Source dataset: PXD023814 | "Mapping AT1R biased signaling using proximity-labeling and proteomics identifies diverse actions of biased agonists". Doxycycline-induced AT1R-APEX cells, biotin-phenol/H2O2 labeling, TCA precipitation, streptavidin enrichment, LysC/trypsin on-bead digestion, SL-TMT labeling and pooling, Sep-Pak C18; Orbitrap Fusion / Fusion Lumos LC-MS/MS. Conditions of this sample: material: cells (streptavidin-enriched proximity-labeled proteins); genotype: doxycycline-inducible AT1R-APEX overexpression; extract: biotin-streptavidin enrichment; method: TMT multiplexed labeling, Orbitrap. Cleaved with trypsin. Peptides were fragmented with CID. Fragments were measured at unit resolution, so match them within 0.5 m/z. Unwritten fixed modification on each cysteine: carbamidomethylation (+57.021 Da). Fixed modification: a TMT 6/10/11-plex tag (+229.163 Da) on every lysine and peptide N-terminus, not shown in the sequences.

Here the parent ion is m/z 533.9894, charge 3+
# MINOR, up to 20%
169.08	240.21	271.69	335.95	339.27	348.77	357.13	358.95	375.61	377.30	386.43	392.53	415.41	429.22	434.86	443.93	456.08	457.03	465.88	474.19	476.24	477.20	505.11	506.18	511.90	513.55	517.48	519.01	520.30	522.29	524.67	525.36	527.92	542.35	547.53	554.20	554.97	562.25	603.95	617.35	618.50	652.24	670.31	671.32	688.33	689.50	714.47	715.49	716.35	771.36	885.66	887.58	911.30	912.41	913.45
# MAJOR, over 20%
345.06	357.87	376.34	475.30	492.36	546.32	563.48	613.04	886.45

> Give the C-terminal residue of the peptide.
That is lysine (K).

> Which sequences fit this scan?
QALQTDPAAVK
Match probability: 99%

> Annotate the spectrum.
y1 at 376.34 | y2 at 475.30 | y3 at 546.32 | y4 at 617.35 | y5 at 714.47 | y5++ at 357.87 | y6++ at 415.41 | y7++ at 465.88 | b2 at 429.22 | b3 at 542.35 | b4 at 670.31 | b4++ at 335.95 | b5 at 771.36 | b6 at 886.45 | b6++ at 443.93 | b7++ at 492.36 | b9++ at 563.48 | b10++ at 613.04 | b3-NH3 at 525.36 | b6-H2O++ at 434.86 | b8-H2O++ at 519.01 | y1 13C at 377.30 | y2 13C at 476.24 | y4 13C at 618.50 | b4 13C at 671.32 | y5 13C at 715.49 | b6 13C at 887.58

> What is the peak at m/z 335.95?
For m/z 335.95, the assignment is b4++: the first 4 residues (QALQ), charge 2+.